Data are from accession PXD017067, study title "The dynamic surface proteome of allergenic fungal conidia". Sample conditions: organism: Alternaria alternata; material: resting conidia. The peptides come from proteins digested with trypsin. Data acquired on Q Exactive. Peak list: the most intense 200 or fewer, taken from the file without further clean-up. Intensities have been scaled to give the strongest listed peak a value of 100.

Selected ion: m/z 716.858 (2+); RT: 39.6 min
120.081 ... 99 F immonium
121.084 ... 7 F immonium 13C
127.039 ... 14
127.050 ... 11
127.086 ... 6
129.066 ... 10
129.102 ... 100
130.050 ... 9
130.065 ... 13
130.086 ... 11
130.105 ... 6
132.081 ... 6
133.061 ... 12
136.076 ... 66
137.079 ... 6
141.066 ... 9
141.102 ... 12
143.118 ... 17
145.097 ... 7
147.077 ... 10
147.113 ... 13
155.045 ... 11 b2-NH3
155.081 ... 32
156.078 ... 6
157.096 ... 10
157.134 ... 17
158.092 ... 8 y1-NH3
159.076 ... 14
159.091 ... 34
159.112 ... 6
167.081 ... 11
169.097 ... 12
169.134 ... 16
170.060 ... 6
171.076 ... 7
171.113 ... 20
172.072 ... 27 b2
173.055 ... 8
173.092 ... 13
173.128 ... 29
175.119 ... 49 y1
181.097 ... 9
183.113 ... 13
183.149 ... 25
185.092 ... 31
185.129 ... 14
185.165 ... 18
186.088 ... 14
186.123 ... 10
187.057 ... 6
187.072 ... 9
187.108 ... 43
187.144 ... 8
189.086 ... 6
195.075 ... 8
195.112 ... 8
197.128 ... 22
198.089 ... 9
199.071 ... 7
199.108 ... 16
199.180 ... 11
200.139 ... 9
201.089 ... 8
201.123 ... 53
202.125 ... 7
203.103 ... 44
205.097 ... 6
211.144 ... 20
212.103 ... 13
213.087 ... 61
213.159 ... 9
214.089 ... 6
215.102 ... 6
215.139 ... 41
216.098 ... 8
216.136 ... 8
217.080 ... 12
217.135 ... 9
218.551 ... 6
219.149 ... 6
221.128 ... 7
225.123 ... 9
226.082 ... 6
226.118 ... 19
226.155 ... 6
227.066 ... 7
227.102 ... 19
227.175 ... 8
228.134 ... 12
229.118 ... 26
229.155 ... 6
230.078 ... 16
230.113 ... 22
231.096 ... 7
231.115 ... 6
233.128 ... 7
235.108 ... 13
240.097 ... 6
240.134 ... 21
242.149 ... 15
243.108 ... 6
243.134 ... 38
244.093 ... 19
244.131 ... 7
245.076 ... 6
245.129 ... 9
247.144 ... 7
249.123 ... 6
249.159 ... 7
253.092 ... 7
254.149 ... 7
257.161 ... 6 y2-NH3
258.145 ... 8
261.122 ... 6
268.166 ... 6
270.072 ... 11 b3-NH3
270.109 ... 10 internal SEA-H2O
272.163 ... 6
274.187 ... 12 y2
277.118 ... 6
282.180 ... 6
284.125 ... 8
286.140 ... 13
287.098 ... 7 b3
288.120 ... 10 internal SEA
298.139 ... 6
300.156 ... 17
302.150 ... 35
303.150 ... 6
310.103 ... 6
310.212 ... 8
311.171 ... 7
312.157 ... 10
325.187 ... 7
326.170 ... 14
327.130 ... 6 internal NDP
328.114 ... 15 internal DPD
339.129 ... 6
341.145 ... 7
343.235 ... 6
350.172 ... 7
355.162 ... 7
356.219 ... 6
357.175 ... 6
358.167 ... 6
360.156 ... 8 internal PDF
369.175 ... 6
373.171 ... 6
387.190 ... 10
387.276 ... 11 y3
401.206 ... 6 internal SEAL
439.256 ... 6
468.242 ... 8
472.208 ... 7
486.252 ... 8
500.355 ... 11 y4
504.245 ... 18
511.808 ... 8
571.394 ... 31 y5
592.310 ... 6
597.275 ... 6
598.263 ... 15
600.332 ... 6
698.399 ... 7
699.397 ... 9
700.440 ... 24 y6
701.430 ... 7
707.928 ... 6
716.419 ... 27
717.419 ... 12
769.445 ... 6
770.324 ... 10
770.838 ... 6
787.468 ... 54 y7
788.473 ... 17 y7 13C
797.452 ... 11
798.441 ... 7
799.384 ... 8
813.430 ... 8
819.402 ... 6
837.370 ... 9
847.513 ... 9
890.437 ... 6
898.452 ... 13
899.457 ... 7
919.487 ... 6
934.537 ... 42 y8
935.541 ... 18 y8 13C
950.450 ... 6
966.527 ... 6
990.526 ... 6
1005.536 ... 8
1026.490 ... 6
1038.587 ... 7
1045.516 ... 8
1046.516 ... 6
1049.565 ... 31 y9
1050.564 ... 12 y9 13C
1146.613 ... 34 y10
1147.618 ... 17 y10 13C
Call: GNDPDFSEALIVR, 0.99
PTMs: none | Elemental formula: C62H97N17O22 | Calculated monoisotopic mass: 1431.6994 Da | Intensity explained: 22% | Backbone bonds with an ion: 11 of 12 | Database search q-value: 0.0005 | From protein: GTP-binding protein 1 (AA0117_g4142, A0A177DKA3) | Position in protein: 302-314 | Precursor neutral mass: 1431.701 Da